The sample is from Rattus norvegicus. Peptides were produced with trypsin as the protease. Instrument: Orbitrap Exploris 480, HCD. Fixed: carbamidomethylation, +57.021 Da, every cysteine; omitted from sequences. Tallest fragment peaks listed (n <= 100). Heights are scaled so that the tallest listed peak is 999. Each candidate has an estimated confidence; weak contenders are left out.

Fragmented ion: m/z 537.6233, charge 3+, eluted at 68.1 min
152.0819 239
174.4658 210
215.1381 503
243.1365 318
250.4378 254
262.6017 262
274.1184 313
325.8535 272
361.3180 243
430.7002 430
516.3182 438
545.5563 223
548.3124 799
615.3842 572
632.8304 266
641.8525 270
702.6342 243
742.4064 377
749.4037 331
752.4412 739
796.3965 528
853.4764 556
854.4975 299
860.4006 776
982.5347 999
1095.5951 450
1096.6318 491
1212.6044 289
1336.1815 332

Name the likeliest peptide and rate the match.
IESWLETHVVLER - very high, 99%

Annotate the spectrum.
215.1381 is a2, 243.1365 is b2, 274.1184 is internal SW, 516.3182 is y4, 548.3124 is y9++, 615.3842 is y5, 632.8304 is y10-NH3++, 752.4412 is y6, 853.4764 is y7, 982.5347 is y8, 1095.5951 is y9

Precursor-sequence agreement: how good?
Since the calculated m/z is 537.6227, the error works out to +1.0 ppm.